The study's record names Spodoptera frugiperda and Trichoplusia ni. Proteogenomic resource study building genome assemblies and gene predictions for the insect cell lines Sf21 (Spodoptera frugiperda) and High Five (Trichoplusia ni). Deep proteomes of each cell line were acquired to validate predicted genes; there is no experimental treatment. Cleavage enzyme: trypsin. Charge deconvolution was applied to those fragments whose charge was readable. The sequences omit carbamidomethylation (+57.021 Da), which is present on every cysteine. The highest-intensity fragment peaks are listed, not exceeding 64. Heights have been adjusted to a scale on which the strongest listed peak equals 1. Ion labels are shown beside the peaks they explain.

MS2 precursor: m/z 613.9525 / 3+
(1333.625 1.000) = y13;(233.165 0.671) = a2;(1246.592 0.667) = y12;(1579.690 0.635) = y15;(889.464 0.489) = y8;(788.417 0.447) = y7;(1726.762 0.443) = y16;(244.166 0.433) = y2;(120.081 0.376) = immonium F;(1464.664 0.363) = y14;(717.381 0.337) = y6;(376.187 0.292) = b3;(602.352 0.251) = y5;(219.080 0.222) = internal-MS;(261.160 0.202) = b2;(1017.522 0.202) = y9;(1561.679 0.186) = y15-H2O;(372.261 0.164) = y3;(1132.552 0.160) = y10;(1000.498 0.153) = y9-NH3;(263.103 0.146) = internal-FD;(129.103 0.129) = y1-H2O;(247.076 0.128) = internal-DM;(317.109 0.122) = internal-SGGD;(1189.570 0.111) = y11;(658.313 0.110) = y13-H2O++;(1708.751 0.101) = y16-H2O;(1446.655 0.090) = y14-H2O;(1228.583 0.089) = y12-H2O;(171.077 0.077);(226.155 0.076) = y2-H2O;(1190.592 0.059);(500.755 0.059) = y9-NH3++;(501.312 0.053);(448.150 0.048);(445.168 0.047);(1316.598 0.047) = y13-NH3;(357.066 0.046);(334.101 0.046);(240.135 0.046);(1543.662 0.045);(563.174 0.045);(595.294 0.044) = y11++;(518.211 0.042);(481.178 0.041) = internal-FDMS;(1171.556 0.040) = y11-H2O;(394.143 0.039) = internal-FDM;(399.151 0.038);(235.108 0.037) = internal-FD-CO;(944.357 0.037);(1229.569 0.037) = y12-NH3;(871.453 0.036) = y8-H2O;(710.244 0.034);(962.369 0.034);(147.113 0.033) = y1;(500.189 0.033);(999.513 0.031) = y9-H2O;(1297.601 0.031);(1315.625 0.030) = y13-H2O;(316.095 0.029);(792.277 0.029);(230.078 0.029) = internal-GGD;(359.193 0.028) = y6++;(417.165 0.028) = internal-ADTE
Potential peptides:
#1 IFDMSGGDQTADTEKPK 98%
PTMs: none | Precursor mass error: +0.0 ppm | Intensity explained: 92% | Source protein: Rab proteins geranylgeranyltransferase component A (LOC113508531, A0A7E5X2K3) | Location: 424-440 | Protein's organism: Trichoplusia ni | Observed mass: 1838.836 Da | Stretches of unproven order: T13-E14